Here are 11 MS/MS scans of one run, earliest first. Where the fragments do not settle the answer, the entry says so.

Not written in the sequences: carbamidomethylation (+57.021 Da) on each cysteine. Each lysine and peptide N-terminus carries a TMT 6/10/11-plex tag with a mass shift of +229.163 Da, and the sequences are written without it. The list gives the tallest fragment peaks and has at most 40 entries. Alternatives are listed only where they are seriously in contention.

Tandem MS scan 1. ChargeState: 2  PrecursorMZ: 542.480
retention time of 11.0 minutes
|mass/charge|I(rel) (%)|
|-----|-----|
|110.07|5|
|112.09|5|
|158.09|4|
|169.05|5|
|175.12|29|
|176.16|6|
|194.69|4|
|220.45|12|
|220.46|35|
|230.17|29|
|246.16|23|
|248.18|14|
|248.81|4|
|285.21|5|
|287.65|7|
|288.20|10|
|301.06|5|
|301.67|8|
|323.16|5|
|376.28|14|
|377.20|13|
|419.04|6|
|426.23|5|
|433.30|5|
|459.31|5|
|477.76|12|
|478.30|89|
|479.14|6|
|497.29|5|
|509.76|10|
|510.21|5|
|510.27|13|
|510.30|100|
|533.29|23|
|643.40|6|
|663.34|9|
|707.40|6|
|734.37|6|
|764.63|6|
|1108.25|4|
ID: no confident match
Observed mass: 1082.945 Da

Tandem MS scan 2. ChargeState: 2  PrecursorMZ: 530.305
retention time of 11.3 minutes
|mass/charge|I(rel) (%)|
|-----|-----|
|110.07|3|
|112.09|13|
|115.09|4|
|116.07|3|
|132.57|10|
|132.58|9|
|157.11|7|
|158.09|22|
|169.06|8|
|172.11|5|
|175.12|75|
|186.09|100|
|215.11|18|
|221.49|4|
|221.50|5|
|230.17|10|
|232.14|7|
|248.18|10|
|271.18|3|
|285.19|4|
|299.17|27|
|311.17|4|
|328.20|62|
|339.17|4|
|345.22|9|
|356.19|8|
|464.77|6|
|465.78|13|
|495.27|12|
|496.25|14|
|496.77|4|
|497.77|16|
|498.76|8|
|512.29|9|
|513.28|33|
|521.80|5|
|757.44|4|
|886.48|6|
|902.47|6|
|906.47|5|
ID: none found
Observed mass: 1058.595 Da

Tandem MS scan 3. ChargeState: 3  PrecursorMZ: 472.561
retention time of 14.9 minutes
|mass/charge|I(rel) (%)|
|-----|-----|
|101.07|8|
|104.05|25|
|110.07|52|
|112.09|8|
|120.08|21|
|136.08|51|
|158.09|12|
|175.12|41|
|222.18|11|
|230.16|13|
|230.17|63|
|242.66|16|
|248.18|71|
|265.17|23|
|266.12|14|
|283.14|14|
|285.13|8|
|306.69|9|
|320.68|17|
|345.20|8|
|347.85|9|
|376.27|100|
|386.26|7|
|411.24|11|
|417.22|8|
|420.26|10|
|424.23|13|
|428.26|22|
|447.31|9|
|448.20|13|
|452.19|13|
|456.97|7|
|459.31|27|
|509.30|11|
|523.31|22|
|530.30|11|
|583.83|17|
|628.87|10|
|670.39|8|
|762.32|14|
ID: no peptide assigned
Observed mass: 1414.661 Da

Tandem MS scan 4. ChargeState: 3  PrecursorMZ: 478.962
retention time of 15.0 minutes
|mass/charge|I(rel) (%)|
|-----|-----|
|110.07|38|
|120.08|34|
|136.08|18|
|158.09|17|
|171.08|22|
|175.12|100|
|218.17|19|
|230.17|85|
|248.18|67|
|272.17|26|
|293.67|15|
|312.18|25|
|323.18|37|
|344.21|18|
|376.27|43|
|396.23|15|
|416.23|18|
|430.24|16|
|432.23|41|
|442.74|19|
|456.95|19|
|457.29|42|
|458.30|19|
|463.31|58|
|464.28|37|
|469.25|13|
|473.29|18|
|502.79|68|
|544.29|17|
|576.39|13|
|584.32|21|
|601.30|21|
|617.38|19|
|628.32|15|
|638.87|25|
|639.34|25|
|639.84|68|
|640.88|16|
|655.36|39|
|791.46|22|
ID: RTPTSSLSK (low)
Observed mass: 1433.864 Da
Explained peaks: 230.17 -> tag ion, 463.31 -> y2, 376.27 -> y1, 473.29 -> precursor-NH3+++, 430.24 -> b6++, 576.39 -> y3

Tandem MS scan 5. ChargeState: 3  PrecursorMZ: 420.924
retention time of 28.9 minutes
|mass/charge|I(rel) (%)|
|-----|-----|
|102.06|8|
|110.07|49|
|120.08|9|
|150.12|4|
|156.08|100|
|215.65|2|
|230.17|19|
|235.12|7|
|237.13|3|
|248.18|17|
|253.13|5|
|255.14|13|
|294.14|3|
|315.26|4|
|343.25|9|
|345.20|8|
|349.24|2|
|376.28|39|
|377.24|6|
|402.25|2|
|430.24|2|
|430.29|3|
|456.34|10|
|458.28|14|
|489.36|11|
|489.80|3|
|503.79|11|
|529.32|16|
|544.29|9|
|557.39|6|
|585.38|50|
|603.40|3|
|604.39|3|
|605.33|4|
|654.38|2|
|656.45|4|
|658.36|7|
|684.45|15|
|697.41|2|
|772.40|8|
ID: DIAENLK (fairly high)
Observed mass: 1259.750 Da
Explained peaks: 376.28 -> y1, 230.17 -> tag ion, 529.32 -> b3, 458.28 -> b2, 489.36 -> y2, 772.40 -> b5, 102.06 -> imm. E, 345.20 -> b1, 658.36 -> b4, 430.29 -> a2, 603.40 -> y3

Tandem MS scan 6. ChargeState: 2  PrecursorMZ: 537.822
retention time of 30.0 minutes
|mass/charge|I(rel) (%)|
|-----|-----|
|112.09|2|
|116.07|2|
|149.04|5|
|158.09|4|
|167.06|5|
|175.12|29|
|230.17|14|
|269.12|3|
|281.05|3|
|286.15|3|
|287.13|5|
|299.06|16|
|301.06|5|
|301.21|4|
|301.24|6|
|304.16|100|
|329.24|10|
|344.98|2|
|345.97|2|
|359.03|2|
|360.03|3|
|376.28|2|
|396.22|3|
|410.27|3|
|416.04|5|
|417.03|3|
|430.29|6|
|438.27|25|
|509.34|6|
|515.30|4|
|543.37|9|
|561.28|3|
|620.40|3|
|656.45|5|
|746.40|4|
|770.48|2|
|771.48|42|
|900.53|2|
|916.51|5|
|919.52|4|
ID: VTILDER (fairly high)
Observed mass: 1073.629 Da
Explained peaks: 304.16 -> y2, 771.48 -> b5, 175.12 -> y1, 230.17 -> tag ion, 329.24 -> b1, 543.37 -> b3, 430.29 -> b2, 301.24 -> a1, 656.45 -> b4, 287.13 -> y2-NH3, 746.40 -> y6, 158.09 -> y1-NH3, 286.15 -> y2-H2O, 112.09 -> imm. R-NH3, 900.53 -> b6

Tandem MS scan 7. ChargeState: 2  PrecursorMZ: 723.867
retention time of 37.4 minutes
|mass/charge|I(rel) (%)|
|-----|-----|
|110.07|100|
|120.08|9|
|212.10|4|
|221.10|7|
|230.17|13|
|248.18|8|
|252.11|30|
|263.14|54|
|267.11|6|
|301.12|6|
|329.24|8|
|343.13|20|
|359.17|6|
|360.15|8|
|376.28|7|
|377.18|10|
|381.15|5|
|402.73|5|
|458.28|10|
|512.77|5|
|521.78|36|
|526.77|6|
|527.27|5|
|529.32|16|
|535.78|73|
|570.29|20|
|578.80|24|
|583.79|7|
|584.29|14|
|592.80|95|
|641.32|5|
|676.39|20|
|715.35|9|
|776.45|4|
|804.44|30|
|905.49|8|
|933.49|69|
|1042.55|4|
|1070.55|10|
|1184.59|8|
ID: no peptide assigned
Observed mass: 1445.719 Da

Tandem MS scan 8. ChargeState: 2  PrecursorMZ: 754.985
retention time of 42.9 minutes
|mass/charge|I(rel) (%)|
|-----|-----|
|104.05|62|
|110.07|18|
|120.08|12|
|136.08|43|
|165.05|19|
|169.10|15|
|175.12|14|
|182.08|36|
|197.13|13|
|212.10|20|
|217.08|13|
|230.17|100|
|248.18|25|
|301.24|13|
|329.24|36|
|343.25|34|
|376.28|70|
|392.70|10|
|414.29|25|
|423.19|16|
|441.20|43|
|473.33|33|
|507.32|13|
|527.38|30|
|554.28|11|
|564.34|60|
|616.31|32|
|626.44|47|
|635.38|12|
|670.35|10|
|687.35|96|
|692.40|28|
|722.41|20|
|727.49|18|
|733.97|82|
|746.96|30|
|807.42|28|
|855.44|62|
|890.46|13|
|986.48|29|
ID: no confident match
Observed mass: 1507.955 Da

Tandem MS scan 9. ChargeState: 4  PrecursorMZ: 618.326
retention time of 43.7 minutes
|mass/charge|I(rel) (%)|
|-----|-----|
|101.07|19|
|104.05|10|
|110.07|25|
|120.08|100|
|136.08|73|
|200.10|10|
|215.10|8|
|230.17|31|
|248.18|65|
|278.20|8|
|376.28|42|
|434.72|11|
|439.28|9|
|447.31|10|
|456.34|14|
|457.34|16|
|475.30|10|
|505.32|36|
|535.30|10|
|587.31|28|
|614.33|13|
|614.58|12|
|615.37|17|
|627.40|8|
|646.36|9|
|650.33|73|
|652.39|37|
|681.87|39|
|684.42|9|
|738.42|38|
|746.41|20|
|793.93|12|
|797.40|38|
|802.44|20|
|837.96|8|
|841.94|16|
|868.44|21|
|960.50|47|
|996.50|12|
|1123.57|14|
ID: no confident match
Observed mass: 2469.275 Da

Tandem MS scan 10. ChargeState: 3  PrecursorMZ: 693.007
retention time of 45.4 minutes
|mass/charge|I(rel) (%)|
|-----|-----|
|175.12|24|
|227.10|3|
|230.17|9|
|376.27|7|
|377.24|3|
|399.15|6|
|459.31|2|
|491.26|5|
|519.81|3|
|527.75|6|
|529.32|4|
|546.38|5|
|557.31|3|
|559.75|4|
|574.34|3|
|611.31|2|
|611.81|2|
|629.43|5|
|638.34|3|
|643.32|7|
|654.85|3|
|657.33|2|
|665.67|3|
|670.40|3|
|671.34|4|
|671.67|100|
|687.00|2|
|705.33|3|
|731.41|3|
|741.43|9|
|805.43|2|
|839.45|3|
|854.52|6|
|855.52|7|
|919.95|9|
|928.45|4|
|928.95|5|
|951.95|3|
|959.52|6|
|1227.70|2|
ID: unassigned
Observed mass: 2075.999 Da

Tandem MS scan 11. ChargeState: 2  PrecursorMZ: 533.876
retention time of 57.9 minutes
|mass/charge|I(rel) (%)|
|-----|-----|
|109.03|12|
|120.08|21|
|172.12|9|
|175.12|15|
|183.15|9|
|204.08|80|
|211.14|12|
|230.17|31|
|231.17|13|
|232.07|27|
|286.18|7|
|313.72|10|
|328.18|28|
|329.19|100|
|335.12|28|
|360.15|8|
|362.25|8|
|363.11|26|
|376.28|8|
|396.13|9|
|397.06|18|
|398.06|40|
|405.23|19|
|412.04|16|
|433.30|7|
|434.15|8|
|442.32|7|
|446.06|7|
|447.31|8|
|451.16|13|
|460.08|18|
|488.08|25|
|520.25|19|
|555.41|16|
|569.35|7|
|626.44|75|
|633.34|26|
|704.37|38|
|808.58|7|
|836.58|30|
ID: no reliable match
Observed mass: 1065.737 Da

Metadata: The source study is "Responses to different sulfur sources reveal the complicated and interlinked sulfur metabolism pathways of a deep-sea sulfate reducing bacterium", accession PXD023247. The sample comes from Oceanidesulfovibrio marinus. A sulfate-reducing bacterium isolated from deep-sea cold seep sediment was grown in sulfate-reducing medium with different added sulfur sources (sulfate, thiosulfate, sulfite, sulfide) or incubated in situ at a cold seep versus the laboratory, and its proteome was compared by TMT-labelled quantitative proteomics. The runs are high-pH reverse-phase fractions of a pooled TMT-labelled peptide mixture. Conditions of this sample: run type: fraction series; strain: CS1; material: cells. Digested with trypsin. MS/MS on Q Exactive Plus, fragmentation by HCD.